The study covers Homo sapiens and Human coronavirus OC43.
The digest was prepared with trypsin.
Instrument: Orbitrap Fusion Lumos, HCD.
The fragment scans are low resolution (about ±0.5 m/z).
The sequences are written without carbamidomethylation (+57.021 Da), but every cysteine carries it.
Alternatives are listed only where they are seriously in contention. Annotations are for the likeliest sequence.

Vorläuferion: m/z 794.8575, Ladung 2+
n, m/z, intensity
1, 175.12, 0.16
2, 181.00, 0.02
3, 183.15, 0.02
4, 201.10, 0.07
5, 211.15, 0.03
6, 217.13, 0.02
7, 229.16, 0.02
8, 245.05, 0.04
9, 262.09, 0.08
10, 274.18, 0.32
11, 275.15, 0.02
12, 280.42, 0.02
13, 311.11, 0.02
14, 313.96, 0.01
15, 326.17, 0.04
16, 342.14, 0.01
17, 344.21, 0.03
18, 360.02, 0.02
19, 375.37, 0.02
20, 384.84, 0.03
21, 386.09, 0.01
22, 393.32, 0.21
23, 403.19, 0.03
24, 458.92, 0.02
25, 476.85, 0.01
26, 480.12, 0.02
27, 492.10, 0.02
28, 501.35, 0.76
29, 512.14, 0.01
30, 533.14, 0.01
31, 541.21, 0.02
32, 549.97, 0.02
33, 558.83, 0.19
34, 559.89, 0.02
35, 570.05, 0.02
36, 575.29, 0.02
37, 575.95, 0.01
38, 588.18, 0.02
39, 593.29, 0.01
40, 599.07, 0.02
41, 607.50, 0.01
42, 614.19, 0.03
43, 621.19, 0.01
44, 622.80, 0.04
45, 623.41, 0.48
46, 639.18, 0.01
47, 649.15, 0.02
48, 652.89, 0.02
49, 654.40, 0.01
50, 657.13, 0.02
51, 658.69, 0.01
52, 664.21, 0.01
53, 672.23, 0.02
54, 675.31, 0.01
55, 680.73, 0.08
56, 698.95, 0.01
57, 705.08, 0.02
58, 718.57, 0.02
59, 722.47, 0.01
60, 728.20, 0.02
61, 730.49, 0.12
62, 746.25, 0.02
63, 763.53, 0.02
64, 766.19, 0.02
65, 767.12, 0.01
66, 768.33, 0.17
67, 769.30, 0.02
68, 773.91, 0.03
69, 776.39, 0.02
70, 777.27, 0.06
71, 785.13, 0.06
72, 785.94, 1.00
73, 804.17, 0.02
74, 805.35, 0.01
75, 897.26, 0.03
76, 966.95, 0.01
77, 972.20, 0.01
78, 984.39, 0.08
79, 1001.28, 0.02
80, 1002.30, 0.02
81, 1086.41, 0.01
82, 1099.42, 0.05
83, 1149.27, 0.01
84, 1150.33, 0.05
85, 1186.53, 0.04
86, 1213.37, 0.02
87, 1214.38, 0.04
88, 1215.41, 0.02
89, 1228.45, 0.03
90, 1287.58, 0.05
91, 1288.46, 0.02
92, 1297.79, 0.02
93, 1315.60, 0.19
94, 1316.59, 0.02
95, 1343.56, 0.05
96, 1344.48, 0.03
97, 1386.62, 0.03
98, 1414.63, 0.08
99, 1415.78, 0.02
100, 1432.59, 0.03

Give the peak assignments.
y1 +R 175.12; y2 +V 274.18; y3 +E 403.19; y6^2+ +PER 393.32; y8^2+ +SE 501.35; y9^2+ +D 558.83; y10^2+ +E 623.41; y11^2+ +D 680.73; y12^2+ +V 730.49; b2 +EV 229.16; b3 +D 344.21; b10 1186.53; b11 +E 1315.60; b12 +V 1414.63; y6-NH3 768.33; y8-NH3 984.39; y9-NH3 1099.42; y10-NH3 1228.45; y11-NH3 1343.56; b2-H2O 211.15; b3-H2O 326.17; a2 201.10; a7 776.39; a9 1002.30; a11 1287.58; a12 1386.62; p-H2O^2+ 785.94; y6-NH3 13C 769.30; b11 13C 1316.59; y11-NH3 13C 1344.48; b12 13C 1415.78

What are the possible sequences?
#1 EVDEDSEPEREVR (very strong, 99%)